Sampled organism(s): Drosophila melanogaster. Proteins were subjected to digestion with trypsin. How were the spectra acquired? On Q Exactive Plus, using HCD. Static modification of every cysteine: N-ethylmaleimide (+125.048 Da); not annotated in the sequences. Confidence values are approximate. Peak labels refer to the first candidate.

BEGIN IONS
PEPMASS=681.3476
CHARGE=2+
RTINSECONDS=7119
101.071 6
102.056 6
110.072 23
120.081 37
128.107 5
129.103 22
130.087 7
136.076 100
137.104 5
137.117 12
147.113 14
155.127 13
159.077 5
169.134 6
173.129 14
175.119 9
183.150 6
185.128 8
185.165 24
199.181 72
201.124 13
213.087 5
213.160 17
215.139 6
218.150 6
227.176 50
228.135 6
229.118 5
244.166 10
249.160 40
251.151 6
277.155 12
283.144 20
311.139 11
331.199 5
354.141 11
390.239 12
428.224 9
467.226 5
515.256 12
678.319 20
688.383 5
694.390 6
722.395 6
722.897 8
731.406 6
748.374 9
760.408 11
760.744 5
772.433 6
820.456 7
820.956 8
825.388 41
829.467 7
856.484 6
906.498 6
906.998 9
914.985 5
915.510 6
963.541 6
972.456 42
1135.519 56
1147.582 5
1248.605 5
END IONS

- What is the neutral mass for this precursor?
  With 1.00728 as the proton mass, (m/z − 1.00728) × 2 = 1360.681 Da.

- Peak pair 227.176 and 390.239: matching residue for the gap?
  Here the gap is 163.063, a match for tyrosine (Y) with its residue mass of 163.063.

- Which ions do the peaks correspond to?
  155.127 y1
428.224 y4
515.256 y5
678.319 y6
825.388 y7
972.456 y8
1135.519 y9
1248.605 y10
227.176 b2
390.239 b3
137.117 y1-H2O
199.181 a2
249.160 int. LY-CO
277.155 int. LY
283.144 int. YF-CO
311.139 int. YF
102.056 imm(E)
120.081 imm(F)
136.076 imm(Y)

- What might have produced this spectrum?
  LLYFFYSSGEK(+8.01)
Match confidence: 99%

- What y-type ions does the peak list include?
  y1, y4, y5, y6, y7, y8, y9 and y10.